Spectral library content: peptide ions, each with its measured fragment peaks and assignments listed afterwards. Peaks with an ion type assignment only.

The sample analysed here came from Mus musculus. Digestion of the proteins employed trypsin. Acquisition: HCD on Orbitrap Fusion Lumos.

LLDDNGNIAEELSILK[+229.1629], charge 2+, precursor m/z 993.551
199.181	17	a(2)
227.175	7	b(2)
230.077	8	internal DN
230.170	47	intact tag
376.276	100	y(1)
402.126	9	internal DDNG
489.360	88	y(2)
602.444	29	y(3)
689.476	64	y(4)
725.311	12	b(7)-NH3
742.336	7	b(7)
802.560	33	y(5)
913.592	9	y(6)-H2O
931.603	26	y(6)
1042.635	7	y(7)-H2O
1060.645	33	y(7)
1061.648	33	y(7) 13C
1113.672	7	y(8)-H2O
1114.675	9	y(8)-H2O 13C
1131.682	61	y(8)
1244.767	10	y(9)
Match probability: 0.99